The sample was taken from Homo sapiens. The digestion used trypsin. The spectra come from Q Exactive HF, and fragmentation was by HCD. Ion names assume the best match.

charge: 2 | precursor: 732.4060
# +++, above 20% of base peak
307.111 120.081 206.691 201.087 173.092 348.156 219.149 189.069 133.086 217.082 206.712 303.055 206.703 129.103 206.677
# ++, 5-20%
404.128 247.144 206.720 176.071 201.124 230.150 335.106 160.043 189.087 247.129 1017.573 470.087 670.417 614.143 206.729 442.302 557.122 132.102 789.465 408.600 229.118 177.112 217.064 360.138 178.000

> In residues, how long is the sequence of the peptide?
The peptide has 13 residues.

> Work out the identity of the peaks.
immonium F (120.081), y1+ (132.102), a2+ (173.092), b2+ (201.087), y2-H2O+ (229.118), y2+ (247.129), b3+ (348.156), int VTKL (442.302), y6-H2O+ (670.417), y7+ (789.465), b9+ (1017.573)

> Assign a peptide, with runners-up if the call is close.
AEFVEVTKLVTDL
Probability: 0.99
Also possible: none

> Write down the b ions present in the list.
b2, b3 and b9.

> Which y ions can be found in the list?
y1, y2 and y7.

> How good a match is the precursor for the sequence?
The theoretical value, m/z 732.4032, yields a relative error of +3.8 ppm.